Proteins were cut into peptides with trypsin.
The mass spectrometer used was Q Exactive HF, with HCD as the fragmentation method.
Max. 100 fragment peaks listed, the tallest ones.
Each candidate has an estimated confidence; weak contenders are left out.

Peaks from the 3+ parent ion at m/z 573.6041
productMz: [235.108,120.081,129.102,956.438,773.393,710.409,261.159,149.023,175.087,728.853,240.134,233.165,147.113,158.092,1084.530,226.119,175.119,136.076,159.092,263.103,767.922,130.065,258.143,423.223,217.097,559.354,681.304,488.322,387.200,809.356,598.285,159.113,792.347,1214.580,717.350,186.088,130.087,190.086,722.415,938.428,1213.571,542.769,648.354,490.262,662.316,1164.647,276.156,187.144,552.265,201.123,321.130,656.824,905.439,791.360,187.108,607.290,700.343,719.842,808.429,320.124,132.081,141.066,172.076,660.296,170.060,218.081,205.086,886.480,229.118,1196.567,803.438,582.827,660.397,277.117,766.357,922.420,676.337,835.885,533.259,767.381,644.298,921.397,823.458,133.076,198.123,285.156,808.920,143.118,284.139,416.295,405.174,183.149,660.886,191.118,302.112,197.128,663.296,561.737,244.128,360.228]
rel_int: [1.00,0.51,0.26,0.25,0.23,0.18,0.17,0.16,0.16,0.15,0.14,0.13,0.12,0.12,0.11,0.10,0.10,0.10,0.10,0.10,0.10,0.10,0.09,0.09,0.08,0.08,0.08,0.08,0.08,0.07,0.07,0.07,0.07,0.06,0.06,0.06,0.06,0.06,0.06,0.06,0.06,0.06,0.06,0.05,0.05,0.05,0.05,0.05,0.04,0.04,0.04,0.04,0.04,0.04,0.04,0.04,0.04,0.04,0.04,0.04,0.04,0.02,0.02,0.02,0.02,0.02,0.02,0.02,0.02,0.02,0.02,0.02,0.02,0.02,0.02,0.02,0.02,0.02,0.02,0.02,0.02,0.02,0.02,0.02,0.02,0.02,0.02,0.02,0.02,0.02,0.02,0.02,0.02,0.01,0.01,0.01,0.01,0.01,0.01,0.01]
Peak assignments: F immonium at 120.08 | y1-18 at 129.10 | y1-17 at 130.09 | y1 at 147.11 | int. SV-28 at 159.11 | int. SV at 187.11 | int. VE-28 at 201.12 | int. GSV-18 at 226.12 | int. VE at 229.12 | a2 at 235.11 | int. GSV at 244.13 | y2-18 at 258.14 | b2 at 263.10 | y2 at 276.16 | int. EF at 277.12 | b3-18 at 302.11 | b3 at 320.12 | int. FQE at 405.17 | y3 at 423.22 | y8^2 at 542.77 | y4 at 552.27 | y9-18^2 at 598.29 | y9^2 at 607.29 | y10^2 at 656.82 | y5-18 at 663.30 | y5 at 681.30 | y11^2 at 700.34 | y12-18^2 at 719.84 | y12^2 at 728.85 | y6-18 at 791.36 | y6-17 at 792.35 | y7-18 at 938.43 | y7 at 956.44 | y8 at 1084.53 | y9 at 1213.57 | y9 M+1 at 1214.58
Rank 1: DFGSVEKFQEEFEK
Reliability: 0.99
PTMs: none
Formula: C78H111N17O27
Monoisotopic mass: 1717.7835 Da
Mass error: +4.0 ppm
Explained intensity: 53%
Bond coverage: 11 of 13
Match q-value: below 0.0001
Measured neutral mass: 1717.790 Da
Residues the ladder does not order: D1-F2, F8-Q9